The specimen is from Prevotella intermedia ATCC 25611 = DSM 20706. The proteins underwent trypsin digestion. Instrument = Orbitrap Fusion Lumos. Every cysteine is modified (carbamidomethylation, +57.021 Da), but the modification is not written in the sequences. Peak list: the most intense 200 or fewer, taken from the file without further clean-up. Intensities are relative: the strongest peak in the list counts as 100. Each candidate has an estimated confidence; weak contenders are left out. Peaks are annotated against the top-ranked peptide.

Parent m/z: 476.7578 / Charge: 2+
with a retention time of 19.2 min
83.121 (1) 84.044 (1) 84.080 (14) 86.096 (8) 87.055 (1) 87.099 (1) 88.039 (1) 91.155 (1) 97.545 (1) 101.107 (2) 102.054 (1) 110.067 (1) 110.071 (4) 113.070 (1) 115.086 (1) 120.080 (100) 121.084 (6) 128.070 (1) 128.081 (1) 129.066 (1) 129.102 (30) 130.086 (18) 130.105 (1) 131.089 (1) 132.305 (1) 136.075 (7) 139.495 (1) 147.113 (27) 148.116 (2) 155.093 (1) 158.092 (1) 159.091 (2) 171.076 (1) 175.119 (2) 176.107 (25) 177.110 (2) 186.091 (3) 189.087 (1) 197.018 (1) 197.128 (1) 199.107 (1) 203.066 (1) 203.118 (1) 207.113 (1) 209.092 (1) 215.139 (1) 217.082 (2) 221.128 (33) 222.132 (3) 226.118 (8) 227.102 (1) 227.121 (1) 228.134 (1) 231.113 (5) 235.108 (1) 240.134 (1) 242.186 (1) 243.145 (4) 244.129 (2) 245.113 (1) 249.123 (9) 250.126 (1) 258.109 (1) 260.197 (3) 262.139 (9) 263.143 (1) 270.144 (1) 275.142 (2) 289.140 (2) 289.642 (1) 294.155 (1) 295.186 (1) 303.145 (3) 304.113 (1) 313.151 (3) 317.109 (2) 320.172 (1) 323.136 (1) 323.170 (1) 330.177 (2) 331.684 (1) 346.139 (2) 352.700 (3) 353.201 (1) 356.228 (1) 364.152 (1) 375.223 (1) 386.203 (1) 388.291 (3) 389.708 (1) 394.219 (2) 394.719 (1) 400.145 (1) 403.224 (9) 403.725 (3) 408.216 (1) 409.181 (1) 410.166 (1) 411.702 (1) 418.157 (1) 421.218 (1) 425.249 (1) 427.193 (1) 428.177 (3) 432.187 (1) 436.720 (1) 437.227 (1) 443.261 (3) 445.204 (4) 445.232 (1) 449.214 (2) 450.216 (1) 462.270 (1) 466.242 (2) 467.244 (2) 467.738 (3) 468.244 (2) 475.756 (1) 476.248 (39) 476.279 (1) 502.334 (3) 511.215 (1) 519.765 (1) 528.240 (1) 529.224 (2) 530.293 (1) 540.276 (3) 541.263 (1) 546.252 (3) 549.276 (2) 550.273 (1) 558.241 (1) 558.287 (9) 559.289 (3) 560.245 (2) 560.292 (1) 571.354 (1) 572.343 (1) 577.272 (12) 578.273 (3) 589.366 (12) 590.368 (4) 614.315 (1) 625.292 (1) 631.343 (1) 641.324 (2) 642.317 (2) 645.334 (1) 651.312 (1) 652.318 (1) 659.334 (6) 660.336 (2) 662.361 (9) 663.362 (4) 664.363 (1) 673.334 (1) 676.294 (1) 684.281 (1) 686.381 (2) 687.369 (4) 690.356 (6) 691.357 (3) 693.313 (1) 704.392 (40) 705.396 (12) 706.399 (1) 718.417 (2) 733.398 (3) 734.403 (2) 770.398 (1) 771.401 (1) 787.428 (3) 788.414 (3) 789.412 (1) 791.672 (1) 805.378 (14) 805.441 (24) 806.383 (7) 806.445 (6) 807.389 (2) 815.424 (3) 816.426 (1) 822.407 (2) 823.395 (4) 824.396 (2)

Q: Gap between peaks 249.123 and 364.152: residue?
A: Gap 115.029: aspartate (D), residue mass 115.027.

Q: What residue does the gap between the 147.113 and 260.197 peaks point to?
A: The two peaks differ by 113.084; this matches leucine or isoleucine (L/I), residue mass 113.084.

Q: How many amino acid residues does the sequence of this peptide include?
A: Number of residues: 8.

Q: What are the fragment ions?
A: 147.113 [y1]; 260.197 [y2]; 388.291 [y3]; 502.334 [y4]; 589.366 [y5]; 295.186 [y5^2+]; 704.392 [y6]; 352.700 [y6^2+]; 805.441 [y7]; 403.224 [y7^2+]; 249.123 [b2]; 364.152 [b3]; 693.313 [b6]; 129.102 [y1-H2O]; 130.086 [y1-NH3]; 242.186 [y2-H2O]; 571.354 [y5-H2O]; 572.343 [y5-NH3]; 686.381 [y6-H2O]; 687.369 [y6-NH3]; 787.428 [y7-H2O]; 788.414 [y7-NH3]; 394.219 [y7-H2O^2+]; 231.113 [b2-H2O]; 346.139 [b3-H2O]; 676.294 [b6-NH3]; 221.128 [a2]; 189.087 [int. TD-CO]; 203.066 [int. DS]; 217.082 [int. TD]; 243.145 [int. NK]; 304.113 [int. TDS]; 317.109 [int. DSN]; 330.177 [int. SNK]; 356.228 [int. NKI]; 418.157 [int. TDSN]; 443.261 [int. SNKI]; 445.204 [int. DSNK]; 84.080 [imm(K-NH3)]; 86.096 [imm(L/I)]; 87.055 [imm(N)]; 88.039 [imm(D)]; 101.107 [imm(K)]; 120.080 [imm(F)]; 87.099 [imm(L/I) 13C]; 121.084 [imm(F) 13C]; 130.105 [y1-H2O 13C]; 131.089 [y1-NH3 13C]; 148.116 [y1 13C]; 222.132 [a2 13C]; 250.126 [b2 13C]; 353.201 [y6^2+ 13C]; 394.719 [y7-H2O^2+ 13C]; 403.725 [y7^2+ 13C]; 590.368 [y5 13C]; 705.396 [y6 13C]; 706.399 [y6 13C2]; 789.412 [y7-NH3 13C]; 806.445 [y7 13C]

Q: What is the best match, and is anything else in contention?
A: FTDSNKIK
Reliability: 0.99

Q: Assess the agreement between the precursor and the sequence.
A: The calculated m/z comes out at 476.7585, for an error of -1.6 ppm.

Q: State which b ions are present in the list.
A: b2, b3 and b6.